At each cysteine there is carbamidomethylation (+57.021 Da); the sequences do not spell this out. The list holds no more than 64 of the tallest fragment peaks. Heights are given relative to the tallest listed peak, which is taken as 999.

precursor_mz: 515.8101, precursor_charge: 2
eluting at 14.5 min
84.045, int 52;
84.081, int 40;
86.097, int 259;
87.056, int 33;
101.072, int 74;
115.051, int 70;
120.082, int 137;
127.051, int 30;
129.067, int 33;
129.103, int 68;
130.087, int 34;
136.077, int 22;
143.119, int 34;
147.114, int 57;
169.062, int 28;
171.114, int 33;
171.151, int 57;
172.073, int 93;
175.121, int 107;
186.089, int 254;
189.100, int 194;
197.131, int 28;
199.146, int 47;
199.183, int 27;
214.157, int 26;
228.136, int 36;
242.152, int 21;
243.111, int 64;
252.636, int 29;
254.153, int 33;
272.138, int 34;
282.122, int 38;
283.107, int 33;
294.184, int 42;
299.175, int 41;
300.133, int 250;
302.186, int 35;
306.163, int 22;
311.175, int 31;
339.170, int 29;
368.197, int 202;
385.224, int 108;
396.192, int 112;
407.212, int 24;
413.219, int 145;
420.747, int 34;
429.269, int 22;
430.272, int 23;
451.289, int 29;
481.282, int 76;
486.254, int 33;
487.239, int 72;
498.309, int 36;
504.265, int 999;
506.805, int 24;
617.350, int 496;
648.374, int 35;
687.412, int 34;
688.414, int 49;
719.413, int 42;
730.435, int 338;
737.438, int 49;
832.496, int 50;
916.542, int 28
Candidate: QVPVKANFK - highly likely
Chemical formula: C48H79N13O12; Share of listed intensity explained: 12%; Backbone bonds with an ion: 3 of 8; Protein: Induced in sporogenesis (ISC10, A6ZRD7); Position in protein: 62-70; Protein's organism: Saccharomyces cerevisiae; Observed mass: 1029.606 Da; Stretches of unproven order: Q1-V2, P3-N7
Fragment matches:
m/z 84.045: imm. Q-17
m/z 84.081: imm. K-17
m/z 87.056: imm. N
m/z 101.072: a1
m/z 120.082: imm. F
m/z 129.103: y1-18
m/z 130.087: y1-17
m/z 147.114: y1
m/z 228.136: b2
m/z 294.184: y2
m/z 506.805: p-18^2
m/z 719.413: b7-18
m/z 737.438: b7

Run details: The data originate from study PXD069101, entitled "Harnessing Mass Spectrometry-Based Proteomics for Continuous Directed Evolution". The biological material was derived from Saccharomyces cerevisiae. Conditions of this sample: method: nano C18 LC, Orbitrap Fusion DDA, label-free. Peptides were generated by digestion with trypsin. Fragmentation method: HCD.